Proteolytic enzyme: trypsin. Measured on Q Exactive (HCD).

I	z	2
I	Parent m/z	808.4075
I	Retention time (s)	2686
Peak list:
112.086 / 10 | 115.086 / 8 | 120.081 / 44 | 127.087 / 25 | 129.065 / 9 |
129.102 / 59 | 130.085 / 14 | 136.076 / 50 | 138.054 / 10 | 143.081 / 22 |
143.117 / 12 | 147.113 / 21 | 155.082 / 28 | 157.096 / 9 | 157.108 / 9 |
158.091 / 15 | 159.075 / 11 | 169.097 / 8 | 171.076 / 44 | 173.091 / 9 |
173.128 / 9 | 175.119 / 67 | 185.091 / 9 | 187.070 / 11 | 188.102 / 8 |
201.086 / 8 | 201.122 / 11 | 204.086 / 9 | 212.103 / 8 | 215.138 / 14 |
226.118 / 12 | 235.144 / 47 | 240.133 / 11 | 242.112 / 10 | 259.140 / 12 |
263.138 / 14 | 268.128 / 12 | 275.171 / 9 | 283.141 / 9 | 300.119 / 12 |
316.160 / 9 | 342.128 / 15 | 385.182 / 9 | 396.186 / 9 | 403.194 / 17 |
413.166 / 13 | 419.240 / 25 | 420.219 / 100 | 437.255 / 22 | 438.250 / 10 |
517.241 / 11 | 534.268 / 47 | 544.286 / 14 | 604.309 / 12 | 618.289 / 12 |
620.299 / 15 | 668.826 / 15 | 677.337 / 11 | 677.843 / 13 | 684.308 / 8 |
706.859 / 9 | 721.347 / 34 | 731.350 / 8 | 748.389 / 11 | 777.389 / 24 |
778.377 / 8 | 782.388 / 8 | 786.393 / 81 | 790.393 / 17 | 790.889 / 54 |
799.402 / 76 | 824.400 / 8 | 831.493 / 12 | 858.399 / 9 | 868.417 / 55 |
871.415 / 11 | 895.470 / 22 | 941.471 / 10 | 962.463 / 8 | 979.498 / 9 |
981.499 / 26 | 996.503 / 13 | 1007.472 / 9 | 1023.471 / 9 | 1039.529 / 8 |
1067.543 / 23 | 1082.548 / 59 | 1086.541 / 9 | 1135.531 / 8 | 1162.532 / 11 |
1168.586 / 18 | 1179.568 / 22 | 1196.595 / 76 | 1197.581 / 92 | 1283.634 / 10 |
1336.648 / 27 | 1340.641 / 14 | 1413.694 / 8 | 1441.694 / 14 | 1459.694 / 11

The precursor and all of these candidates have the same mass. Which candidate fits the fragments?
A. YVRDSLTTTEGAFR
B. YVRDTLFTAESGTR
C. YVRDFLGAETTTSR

B. Count the b and y ions that match: 9 for A, 20 for B and 10 for C.

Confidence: confident, 99%
Fragment assignments:
y4+: 420.22
y11+: 1197.58
b10+: 1196.60
precursor-H2O++: 799.40
y1+: 175.12
y10+: 1082.55
y8+: 868.42
immonium Y: 136.08
b4+: 534.27
a2+: 235.14
immonium F: 120.08
y7+: 721.35
internal-TA-H2O: 155.08
y12-NH3+: 1336.65
y9+: 981.50
b3+: 419.24
b9+: 1067.54
b10-NH3+: 1179.57
b7+: 895.47
y4-NH3+: 403.19
y12-NH3++: 668.83
y6+: 620.30
y1-NH3+: 158.09
internal-TL: 215.14
b12+: 1340.64
b13+: 1441.69
b2+: 263.14
y12++ iso1: 677.84
b8+: 996.50
y2-NH3+: 259.14
b5-NH3+: 618.29
y12++: 677.34
internal-GT: 159.08
b4-NH3+: 517.24
b6+: 748.39
immonium R-NH3: 112.09
b11+: 1283.63
y3-NH3+: 316.16
y1-H2O+: 157.11
b8-NH3+: 979.50
internal-TA: 173.09
internal-AE: 201.09
a13+: 1413.69